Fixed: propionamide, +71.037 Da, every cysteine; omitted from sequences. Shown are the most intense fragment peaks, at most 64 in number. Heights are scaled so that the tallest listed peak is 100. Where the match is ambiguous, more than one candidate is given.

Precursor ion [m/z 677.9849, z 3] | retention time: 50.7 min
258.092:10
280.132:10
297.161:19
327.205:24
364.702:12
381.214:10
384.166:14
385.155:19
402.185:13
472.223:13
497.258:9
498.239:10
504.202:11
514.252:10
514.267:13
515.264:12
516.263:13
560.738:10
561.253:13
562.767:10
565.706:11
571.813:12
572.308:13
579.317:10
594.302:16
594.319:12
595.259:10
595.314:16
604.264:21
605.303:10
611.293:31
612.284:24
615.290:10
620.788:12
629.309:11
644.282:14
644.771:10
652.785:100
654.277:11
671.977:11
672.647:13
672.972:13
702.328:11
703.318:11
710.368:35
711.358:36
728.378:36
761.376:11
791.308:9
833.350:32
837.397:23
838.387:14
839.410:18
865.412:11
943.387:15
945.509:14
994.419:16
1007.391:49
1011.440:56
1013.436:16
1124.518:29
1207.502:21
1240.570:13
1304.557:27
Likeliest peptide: QCVINVPSLCGM[Oxidation]DHTEK (very strong)
Mass error: +5.2 ppm; Explained intensity: 57%; Backbone bonds with an ion: 10 of 16; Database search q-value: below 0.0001; Protein: Protein kinase C alpha type (PRKCA, P17252); Neutral mass: 2030.933 Da; Residues the ladder does not order: Q1-C2, G11-D13, H14-K17
Fragment ions:
258.092:10 "n/a"
280.132:10 "n/a"
297.161:19 "n/a"
327.205:24 "int(VIN)"
364.702:12 "n/a"
381.214:10 "n/a"
384.166:14 "b3-H2O"
385.155:19 "b3-NH3"
402.185:13 "b3"
472.223:13 "int(PSLC)"
497.258:9 "b4-H2O"
498.239:10 "b4-NH3"
504.202:11 "y8++"
514.252:10 "n/a"
514.267:13 "y4"
515.264:12 "b4"
516.263:13 "n/a"
560.738:10 "y9++"
561.253:13 "n/a"
562.767:10 "n/a"
565.706:11 "n/a"
571.813:12 "n/a"
572.308:13 "n/a"
579.317:10 "n/a"
594.302:16 "n/a"
594.319:12 "n/a"
595.259:10 "y10-H2O++"
595.314:16 "n/a"
604.264:21 "y10++"
605.303:10 "n/a"
611.293:31 "b5-H2O"
612.284:24 "b5-NH3"
615.290:10 "n/a"
620.788:12 "y11-CH4SO++"
629.309:11 "b5"
644.282:14 "y11-NH3++"
644.771:10 "n/a"
652.785:100 "y11++"
654.277:11 "n/a"
671.977:11 "p-H2O+++"
672.647:13 "n/a"
672.972:13 "n/a"
702.328:11 "y12++"
703.318:11 "n/a"
710.368:35 "b6-H2O"
711.358:36 "b6-NH3"
728.378:36 "b6"
761.376:11 "n/a"
791.308:9 "n/a"
833.350:32 "y7"
837.397:23 "n/a"
838.387:14 "n/a"
839.410:18 "n/a"
865.412:11 "y15++"
943.387:15 "n/a"
945.509:14 "n/a"
994.419:16 "n/a"
1007.391:49 "y8"
1011.440:56 "n/a"
1013.436:16 "n/a"
1124.518:29 "n/a"
1207.502:21 "y10"
1240.570:13 "y11-CH4SO"
1304.557:27 "y11"

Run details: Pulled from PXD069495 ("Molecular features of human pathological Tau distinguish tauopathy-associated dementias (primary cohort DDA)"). Sample origin: Homo sapiens. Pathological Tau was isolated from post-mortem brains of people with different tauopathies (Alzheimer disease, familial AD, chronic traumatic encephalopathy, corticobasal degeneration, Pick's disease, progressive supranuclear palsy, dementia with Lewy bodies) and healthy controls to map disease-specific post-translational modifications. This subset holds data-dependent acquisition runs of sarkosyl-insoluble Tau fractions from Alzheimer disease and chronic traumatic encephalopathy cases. The sample: material: cerebral cortex; clinical group: chronic traumatic encephalopathy; extract: sarkosyl-insoluble fraction. Protein cleavage by trypsin. The instrument used was timsTOF Pro.